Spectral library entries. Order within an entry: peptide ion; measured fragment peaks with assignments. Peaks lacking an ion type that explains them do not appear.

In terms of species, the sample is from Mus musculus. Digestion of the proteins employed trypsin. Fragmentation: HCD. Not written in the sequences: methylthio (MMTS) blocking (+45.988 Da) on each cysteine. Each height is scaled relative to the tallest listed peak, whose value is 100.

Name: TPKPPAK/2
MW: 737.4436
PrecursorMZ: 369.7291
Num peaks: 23
147.113 32 y1+
171.113 14 a2+
181.097 1 b2-H2O+
195.113 3 int(PP)
199.108 9 b2+
218.150 6 y2+
226.155 21 int(PK)
261.158 2 b5++
262.166 3 y5-NH3++
266.150 11 int(PPA)
270.679 4 y5++
297.193 2 y3-H2O+
309.192 5 b3-H2O+
315.203 13 y3+
319.205 52 y6++
360.724 6 p-H2O++
394.245 15 y4-H2O+
406.245 2 b4-H2O+
412.256 100 y4+
491.298 3 int(PKPPA)
540.351 23 y5+
574.335 6 b6-H2O+
637.403 14 y6+
Confidence in the match: almost certain, 99%

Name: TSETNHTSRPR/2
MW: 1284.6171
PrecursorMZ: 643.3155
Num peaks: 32
157.108 4 y1-H2O+
171.076 1 b2-H2O+
175.118 3 y1+
189.086 3 b2+
272.171 11 y2+
300.118 3 b3-H2O+
318.129 1 b3+
377.209 5 y6++
425.717 4 y7-NH3++
434.229 3 y7++
476.241 3 y8-NH3++
484.754 27 y8++
498.277 1 y4-NH3+
515.303 3 y4+
540.272 1 y9-H2O++
540.762 2 y9-NH3++
549.276 1 y9++
584.278 1 y10-NH3++
592.791 4 y10++
598.341 1 y5-H2O+
599.325 3 y5-NH3+
616.352 6 y5+
634.310 49 p-H2O++
634.803 100 p-NH3++
670.278 2 b6+
736.385 2 y6-NH3+
753.411 3 y6+
771.325 1 b7+
850.423 3 y7-NH3+
951.474 2 y8-NH3+
1014.459 7 b9+
1111.504 1 b10+
Confidence in the match: almost certain, 99%

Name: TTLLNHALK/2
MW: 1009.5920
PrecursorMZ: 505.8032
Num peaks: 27
147.113 20 y1+
175.108 43 a2+
185.092 21 b2-H2O+
187.144 9 int(TL-CO)
203.103 39 b2+
215.139 6 int(TL)
228.134 12 int(LN)
260.197 12 y2+
298.176 27 b3-H2O+
316.187 6 b3+
323.146 6 int(NHA)
331.234 8 y3+
404.756 33 y7++
436.230 13 int(LNHA)
446.274 5 y8-H2O++
455.279 22 y8++
468.294 10 y4+
496.800 7 p-H2O++
565.309 5 y5-NH3+
582.336 39 y5+
678.394 5 y6-NH3+
695.420 77 y6+
751.410 8 b7+
791.480 6 y7-NH3+
808.504 100 y7+
864.495 6 b8+
909.553 12 y8+
Confidence in the match: almost certain, 99%

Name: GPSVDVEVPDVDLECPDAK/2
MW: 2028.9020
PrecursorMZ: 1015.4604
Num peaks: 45
155.081 4 b2+
167.081 1 int(PS-H2O)
185.092 1 int(PS)
187.107 1 int(SV)
213.086 1 int(PD)
218.150 5 y2+
224.103 6 b3-H2O+
229.117 1 int(VE)
242.113 8 b3+
266.149 2 int(PSV-H2O)
284.159 1 int(PSV)
313.187 6 a4+
323.171 8 b4-H2O+
341.181 3 b4+
344.144 3 int(DVE)
399.187 5 int(PSVD)
427.181 4 int(PDVD)
430.229 9 y4+
438.198 8 b5-H2O+
443.215 4 int(VDVE)
456.209 8 b5+
527.281 5 a6+
537.266 6 b6-H2O+
555.276 5 b6+
579.227 14 y5+
656.326 3 a7+
666.308 8 b7-H2O+
669.306 5 int(PDVDLE)
684.319 7 b7+
708.268 6 y6+
755.395 2 a8+
765.377 6 b8-H2O+
783.386 10 b8+
821.353 9 y7+
936.375 5 y8+
1035.448 8 y9+
1150.476 3 y10+
1229.516 3 y11-H2O+
1247.526 100 y11+
1346.597 20 y12+
1457.626 6 y13-H2O+
1475.639 20 y13+
1574.706 10 y14+
1689.734 15 y15+
1875.836 2 y17+
Confidence in the match: almost certain, 99%